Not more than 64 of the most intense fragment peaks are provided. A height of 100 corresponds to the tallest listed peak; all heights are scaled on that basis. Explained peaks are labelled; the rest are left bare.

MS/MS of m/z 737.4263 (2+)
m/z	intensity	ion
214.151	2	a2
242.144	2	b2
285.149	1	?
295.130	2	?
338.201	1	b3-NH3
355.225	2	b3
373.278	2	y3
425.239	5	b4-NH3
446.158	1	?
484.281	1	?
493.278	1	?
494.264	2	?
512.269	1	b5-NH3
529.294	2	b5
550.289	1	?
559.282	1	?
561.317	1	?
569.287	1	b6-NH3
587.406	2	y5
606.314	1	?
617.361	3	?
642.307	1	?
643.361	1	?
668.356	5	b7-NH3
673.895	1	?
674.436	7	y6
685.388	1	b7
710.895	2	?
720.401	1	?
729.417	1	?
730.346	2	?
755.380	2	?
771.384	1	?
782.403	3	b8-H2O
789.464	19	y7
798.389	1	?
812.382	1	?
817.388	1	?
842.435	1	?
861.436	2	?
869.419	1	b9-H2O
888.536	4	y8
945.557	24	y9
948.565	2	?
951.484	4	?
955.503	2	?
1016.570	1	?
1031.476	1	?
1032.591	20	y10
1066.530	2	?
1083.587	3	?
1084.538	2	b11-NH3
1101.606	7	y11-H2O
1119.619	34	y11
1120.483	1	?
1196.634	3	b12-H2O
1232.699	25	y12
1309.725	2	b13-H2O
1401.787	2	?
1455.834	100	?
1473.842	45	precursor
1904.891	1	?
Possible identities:
#1 QILSSGVDSTLLIK: almost certain
Monoisotopic mass: 1472.8450 Da
Precursor mass error: -4.7 ppm
Bond coverage: 9 of 13
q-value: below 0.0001
Precursor neutral mass: 1472.838 Da

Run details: Organism: Periconia digitata. Conditions of this sample: strain: Y3 (CNCM I-4278); material: mycelium. Proteins were digested with trypsin. Acquired on timsTOF Pro.